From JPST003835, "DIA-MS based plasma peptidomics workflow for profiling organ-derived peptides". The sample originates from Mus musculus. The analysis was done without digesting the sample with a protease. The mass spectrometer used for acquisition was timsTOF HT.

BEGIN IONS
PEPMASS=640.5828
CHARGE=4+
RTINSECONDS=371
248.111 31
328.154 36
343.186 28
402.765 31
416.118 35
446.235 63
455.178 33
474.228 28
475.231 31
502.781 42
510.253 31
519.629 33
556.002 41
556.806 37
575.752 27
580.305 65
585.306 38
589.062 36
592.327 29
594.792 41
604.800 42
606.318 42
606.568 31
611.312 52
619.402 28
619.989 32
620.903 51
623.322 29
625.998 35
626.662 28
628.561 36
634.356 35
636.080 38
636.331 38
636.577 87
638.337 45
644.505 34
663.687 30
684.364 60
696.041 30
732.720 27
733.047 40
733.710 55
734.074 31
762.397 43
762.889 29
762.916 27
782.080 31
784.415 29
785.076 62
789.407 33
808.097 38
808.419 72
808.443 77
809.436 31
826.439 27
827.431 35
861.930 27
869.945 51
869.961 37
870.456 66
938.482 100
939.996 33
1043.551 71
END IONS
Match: HAHQPLHSQPQGHRLLRSTSNSA - highly likely
Calculated mass: 2558.2963 Da
Precursor error: +2.3 ppm
Intensity explained: 35%
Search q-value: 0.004
From protein: Pleckstrin homology-like domain family A member 1 (Phlda1, Q62392)
Observed mass: 2558.302 Da
Order not fixed by the main ion series: H3-Q4, P10-A23
Assignments: y14(2+) = 762.397; y15(2+) = 826.439; y16(2+) = 869.945; y16(3+) = 580.305; y17(2+) = 938.482; y17(3+) = 625.998; y18(3+) = 663.687; y19(2+) = 1043.551; y19(3+) = 696.041; y21(3+) = 784.415; y22(3+) = 808.097; y22(4+) = 606.318; b4 = 474.228; b6 = 684.364; b3-H2O = 328.154; b9-NH3(2+) = 510.253; precursor-H2O(4+) = 636.080; precursor-NH3(4+) = 636.331; y22(4+) iso1 = 606.568; precursor-NH3(4+) iso1 = 636.577